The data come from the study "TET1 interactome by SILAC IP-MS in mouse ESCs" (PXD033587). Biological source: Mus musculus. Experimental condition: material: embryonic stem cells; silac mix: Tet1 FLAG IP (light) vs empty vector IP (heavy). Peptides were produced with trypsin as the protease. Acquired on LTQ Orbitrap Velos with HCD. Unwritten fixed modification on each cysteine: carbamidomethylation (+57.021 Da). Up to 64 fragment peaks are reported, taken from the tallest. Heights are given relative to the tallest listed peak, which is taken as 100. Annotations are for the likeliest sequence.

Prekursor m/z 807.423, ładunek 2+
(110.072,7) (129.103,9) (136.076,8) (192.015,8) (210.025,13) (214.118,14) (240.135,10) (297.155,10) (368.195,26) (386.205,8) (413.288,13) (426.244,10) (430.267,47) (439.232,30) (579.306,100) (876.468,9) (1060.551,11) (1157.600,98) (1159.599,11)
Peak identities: 214.118: b3+ | 297.155: int. PAQ | 368.195: b5-H2O+ | 386.205: b5+ | 426.244: y4+ | 439.232: b6-H2O+ | 579.306: y12++ | 876.468: y9+ | 1060.551: b13+ | 1157.600: y12+
Best candidate: AAAATAPPSPGPAQPGPR 0.90
Mods: none | Calculated mass: 1612.8322 Da | Bonds covered: 6 of 17 | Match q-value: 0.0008 | Protein match: Sterile alpha motif domain-containing protein 1 (Samd1, D3YXK1) | Location: 142-159 | Precursor neutral mass: 1612.831 Da | Order taken from the database: A4-T5, P7-S9, P10-A13, P15-R18